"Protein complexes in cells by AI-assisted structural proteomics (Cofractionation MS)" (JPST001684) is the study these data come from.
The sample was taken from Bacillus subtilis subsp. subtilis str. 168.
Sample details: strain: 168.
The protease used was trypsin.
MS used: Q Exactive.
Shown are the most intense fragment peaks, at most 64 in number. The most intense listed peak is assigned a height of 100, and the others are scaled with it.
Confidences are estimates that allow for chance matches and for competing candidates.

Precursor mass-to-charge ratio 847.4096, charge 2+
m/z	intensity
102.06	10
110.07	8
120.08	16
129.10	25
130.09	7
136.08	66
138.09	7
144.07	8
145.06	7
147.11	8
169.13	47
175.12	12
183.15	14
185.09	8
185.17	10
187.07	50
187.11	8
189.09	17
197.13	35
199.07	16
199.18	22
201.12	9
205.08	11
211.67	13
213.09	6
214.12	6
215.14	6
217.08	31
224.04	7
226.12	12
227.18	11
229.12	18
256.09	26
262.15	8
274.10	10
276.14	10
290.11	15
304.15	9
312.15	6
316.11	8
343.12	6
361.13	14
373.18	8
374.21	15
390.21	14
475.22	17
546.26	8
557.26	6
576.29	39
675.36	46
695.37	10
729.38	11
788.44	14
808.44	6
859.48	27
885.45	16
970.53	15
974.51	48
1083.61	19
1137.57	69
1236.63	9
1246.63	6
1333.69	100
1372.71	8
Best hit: DTGSPVYN[Deamidated]AIVWQSR
Posterior probability: 99%
Runners-up: n/a
Elemental formula: C75H112N20O25
Calculated monoisotopic mass: 1692.8107 Da
Explained intensity: 65%
Protein match: Glycerol kinase (glpK, P18157)
Measured neutral mass: 1692.805 Da
Residues the ladder does not order: D1-T2
Peak labels: 136.08 is imm. Y | 145.06 is internal GS | 169.13 is internal PV-CO | 175.12 is y1 | 185.09 is internal SP | 187.07 is internal N[Deamidated]A | 189.09 is a2 | 197.13 is internal PV | 199.07 is b2-H2O | 217.08 is b2 | 256.09 is b3-H2O | 262.15 is y2 | 274.10 is b3 | 343.12 is b4-H2O | 361.13 is b4 | 390.21 is y3 | 475.22 is internal PVYN[Deamidated] | 546.26 is internal PVYN[Deamidated]A | 557.26 is b6 | 576.29 is y4 | 675.36 is y5 | 788.44 is y6 | 859.48 is y7 | 974.51 is y8 | 1137.57 is y9 | 1236.63 is y10 | 1333.69 is y11